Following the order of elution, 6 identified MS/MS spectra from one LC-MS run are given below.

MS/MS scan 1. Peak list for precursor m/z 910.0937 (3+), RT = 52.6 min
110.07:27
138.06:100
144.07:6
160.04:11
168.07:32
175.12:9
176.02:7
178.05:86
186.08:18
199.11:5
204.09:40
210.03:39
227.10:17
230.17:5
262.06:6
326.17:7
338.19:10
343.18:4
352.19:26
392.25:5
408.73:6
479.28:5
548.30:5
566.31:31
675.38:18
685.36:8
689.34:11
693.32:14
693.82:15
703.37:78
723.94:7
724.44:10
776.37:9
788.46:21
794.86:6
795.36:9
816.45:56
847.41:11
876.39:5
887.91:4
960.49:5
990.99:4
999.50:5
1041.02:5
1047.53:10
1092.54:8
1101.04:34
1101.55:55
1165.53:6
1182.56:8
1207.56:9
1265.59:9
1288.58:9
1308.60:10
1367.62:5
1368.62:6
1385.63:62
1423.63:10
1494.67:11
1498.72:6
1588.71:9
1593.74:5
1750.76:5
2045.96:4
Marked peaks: {"y1 +R": 175.12, "y11": 1182.56, "b1 +[TMTpro]-S": 392.25, "b2 +S": 479.28, "b3 +S": 566.31, "b4 +H": 703.37, "b4++": 352.19, "b5 +L": 816.45, "b5++": 408.73, "y11-NH3": 1165.53, "b3-H2O": 548.30, "b4-H2O": 685.36, "b4-H2O++": 343.18, "a4": 675.38, "a5": 788.46, "oxonium HexNAc fragment": 138.06, "oxonium HexNAc fragment": 144.07, "oxonium HexNAc-2H2O": 168.07, "oxonium HexNAc-H2O": 186.08, "oxonium HexNAc": 204.09, "Y0++": 999.50, "Y1++": 1101.04, "imm. H": 110.07, "Y1++ M+1": 1101.55}
Possible sequences:
  [TMTpro]-SSSHLPPSSYFN[Glycan:HexNAc2Hex2]ASGR (prob. 0.90)
Molecular formula: C109[13C]7H179N25[15N]2O48 | Mass error: +0.8 ppm

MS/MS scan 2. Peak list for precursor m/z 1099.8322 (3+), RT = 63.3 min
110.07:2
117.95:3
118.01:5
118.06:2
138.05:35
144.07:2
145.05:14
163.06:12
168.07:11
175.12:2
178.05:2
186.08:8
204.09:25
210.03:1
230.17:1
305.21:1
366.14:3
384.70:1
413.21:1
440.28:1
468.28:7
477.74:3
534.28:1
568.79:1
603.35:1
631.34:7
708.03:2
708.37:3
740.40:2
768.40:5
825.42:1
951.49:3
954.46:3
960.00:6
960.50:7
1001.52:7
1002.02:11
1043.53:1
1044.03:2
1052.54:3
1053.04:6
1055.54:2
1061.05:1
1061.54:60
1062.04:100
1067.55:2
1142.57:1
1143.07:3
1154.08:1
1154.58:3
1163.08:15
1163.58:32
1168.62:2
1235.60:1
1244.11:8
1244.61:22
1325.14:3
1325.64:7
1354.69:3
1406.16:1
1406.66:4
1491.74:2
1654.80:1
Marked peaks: {"y1 +R": 175.12, "b1 +[TMTpro]-Y": 468.28, "b2 +Y": 631.34, "b3 +H": 768.40, "b3++": 384.70, "b4 +G": 825.42, "b4++": 413.21, "b5 +E": 954.46, "b5++": 477.74, "b6 +L": 1067.55, "b6++": 534.28, "b7 +S": 1154.58, "b7-H2O++": 568.79, "a1": 440.28, "a2": 603.35, "a3": 740.40, "oxonium HexNAc fragment": 138.05, "oxonium HexNAc fragment": 144.07, "oxonium HexNAc-2H2O": 168.07, "oxonium HexNAc-H2O": 186.08, "oxonium HexNAc": 204.09, "oxonium HexHexNAc": 366.14, "Y1+++": 708.03, "Y0++": 960.00, "Y1++": 1061.54, "Y2++": 1163.08, "Y3++": 1244.11, "Y4++": 1325.14, "Y5++": 1406.16, "imm. H": 110.07, "tag ion": 305.21, "Y1+++ M+1": 708.37, "Y0++ M+1": 960.50, "Y1++ M+1": 1062.04, "Y2++ M+1": 1163.58, "Y3++ M+1": 1244.61, "Y4++ M+1": 1325.64, "Y5++ M+1": 1406.66}
Possible sequences:
  [TMTpro]-YYHGELSYLN[Glycan:HexNAc2Hex6]VTR (prob. 0.90)
Molecular formula: C134[13C]7H218N22[15N]2O65 | Mass error: +2.5 ppm

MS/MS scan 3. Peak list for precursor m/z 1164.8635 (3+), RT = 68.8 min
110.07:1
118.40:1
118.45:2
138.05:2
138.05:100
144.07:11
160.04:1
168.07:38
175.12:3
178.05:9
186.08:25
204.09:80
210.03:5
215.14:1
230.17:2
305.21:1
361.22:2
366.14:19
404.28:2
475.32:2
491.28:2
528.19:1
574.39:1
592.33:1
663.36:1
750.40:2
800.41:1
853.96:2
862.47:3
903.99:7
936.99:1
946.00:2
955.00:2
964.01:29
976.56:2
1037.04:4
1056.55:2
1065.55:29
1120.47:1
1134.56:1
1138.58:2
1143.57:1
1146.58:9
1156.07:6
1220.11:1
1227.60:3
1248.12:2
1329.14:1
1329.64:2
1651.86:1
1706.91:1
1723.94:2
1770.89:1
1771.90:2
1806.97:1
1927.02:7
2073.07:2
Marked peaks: {"y1 +R": 175.12, "y3 +SV": 361.22, "b2 +[TMTpro]-GE": 491.28, "b3 +T": 592.33, "b4 +A": 663.36, "b5 +S": 750.40, "b7 +LL": 976.56, "oxonium HexNAc fragment": 138.05, "oxonium HexNAc fragment": 144.07, "oxonium HexNAc-2H2O": 168.07, "oxonium HexNAc-H2O": 186.08, "oxonium HexNAc": 204.09, "oxonium HexHexNAc": 366.14, "oxonium Hex2HexNAc": 528.19, "Y0++": 862.47, "Y1++": 964.01, "Y1+Fuc++": 1037.04, "Y2++": 1065.55, "Y2+Fuc++": 1138.58, "Y3++": 1146.58, "Y4++": 1227.60, "Y0": 1723.94, "Y1": 1927.02, "Y1+Fuc": 2073.07, "tag ion": 305.21}
Possible sequences:
  [TMTpro]-GETASLLC[Carbamidomethyl]N[Glycan:HexNAc4Hex5Fuc1]ISVR (prob. 0.90)
Molecular formula: C134[13C]7H239N23[15N]2O73S | Mass error: +0.9 ppm | Protein match: Immunoglobulin superfamily member 8 (Igsf8, Q8R366) | Protein positions: 453-465

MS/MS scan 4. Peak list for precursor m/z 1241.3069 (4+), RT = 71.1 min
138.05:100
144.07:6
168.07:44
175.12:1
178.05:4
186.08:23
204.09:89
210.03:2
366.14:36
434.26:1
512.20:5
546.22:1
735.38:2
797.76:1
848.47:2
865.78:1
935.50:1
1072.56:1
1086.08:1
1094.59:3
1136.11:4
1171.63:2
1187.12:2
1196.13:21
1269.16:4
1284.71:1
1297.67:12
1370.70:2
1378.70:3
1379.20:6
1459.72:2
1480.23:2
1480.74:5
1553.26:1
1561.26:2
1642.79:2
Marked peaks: {"y1 +R": 175.12, "b1 +[TMTpro]-E": 434.26, "b4 +ATE": 735.38, "b5 +I": 848.47, "b6 +S": 935.50, "b7 +H": 1072.56, "b8 +V": 1171.63, "b9 +L": 1284.71, "oxonium HexNAc fragment": 138.05, "oxonium HexNAc fragment": 144.07, "oxonium HexNAc-2H2O": 168.07, "oxonium HexNAc-H2O": 186.08, "oxonium HexNAc": 204.09, "oxonium HexHexNAc": 366.14, "oxonium HexHexNAcFuc": 512.20, "Y1+++": 797.76, "Y0++": 1094.59, "Y1++": 1196.13, "Y1+Fuc++": 1269.16, "Y2++": 1297.67, "Y2+Fuc++": 1370.70, "Y3++": 1378.70, "Y4++": 1459.72, "Y3++ M+1": 1379.20}
Possible sequences:
  [TMTpro]-EATEISHVLLC[Carbamidomethyl]NITQR, glycosylated (about 2774 Da of glycan, composition uncertain) (prob. 0.90)

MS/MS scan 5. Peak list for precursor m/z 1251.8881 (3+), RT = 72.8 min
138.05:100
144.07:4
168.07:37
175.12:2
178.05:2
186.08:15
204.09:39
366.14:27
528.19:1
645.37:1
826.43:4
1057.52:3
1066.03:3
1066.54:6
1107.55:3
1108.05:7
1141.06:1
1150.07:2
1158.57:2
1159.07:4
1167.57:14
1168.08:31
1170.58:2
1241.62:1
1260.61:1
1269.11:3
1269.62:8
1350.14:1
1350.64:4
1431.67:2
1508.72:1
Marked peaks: {"y1 +R": 175.12, "y5": 645.37, "b5": 826.43, "b8 +C[Carbamidomethyl]AL": 1170.58, "b9 +A": 1241.62, "oxonium HexNAc fragment": 138.05, "oxonium HexNAc fragment": 144.07, "oxonium HexNAc-2H2O": 168.07, "oxonium HexNAc-H2O": 186.08, "oxonium HexNAc": 204.09, "oxonium HexHexNAc": 366.14, "oxonium Hex2HexNAc": 528.19, "Y0++": 1066.03, "Y1++": 1167.57, "Y2++": 1269.11, "Y3++": 1350.14, "Y0++ M+1": 1066.54, "Y1++ M+1": 1168.08, "Y2++ M+1": 1269.62}
Possible sequences:
  [TMTpro]-GTFTDC[Carbamidomethyl]ALAN[Glycan:HexNAc4Hex5]MTQQIR (prob. 0.90)
Molecular formula: C145[13C]7H250N28[15N]2O74S2 | Mass error: +2.3 ppm | Protein match: Collagen alpha-2(VI) chain (Col6a2, Q02788) | Protein positions: 146-161

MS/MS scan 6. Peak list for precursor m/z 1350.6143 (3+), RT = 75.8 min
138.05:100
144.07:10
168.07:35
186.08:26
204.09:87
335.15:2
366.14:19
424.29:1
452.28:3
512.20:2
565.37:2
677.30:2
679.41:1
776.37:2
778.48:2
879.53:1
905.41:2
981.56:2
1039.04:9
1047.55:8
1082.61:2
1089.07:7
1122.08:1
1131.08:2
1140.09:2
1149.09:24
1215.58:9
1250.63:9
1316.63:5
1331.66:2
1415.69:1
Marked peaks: {"y2 +C[Carbamidomethyl]R": 335.15, "y5 +NVE": 677.30, "y6 +V": 776.37, "y7 +E": 905.41, "y10 +PNV": 1215.58, "y11 +T": 1316.63, "y12 +V": 1415.69, "b1 +[TMTpro]-F": 452.28, "b2 +L": 565.37, "b3 +N": 679.41, "b4 +V": 778.48, "b5 +T": 879.53, "a1": 424.29, "oxonium HexNAc fragment": 138.05, "oxonium HexNAc fragment": 144.07, "oxonium HexNAc-2H2O": 168.07, "oxonium HexNAc-H2O": 186.08, "oxonium HexNAc": 204.09, "oxonium HexHexNAc": 366.14, "oxonium HexHexNAcFuc": 512.20, "Y0++": 1047.55, "Y1++": 1149.09, "Y2++": 1250.63, "Y3++": 1331.66}
Possible sequences:
  [TMTpro]-FLNVTPNVEVNVEC[Carbamidomethyl]R carrying about 1956 Da of N-glycan of unsettled composition (prob. 0.90)

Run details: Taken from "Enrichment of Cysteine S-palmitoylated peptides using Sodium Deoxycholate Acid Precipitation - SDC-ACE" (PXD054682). Organisms in this study: Acyrthosiphon pisum and Mus musculus. The sample: material: tissue membrane protein fraction (pooled TMT mix of six tissues); tmt channels: kidney, heart, brain, liver, brown adipose tissue, white adipose tissue (2 replicates each), tissue mixture; extract: SDC-ACE enriched de-palmitoylated peptides; method: TMTpro labelling, high pH RP fractionation, Orbitrap Exploris 480, HCD; fraction: high pH fraction 04. The proteins underwent trypsin digestion. These are HCD spectra.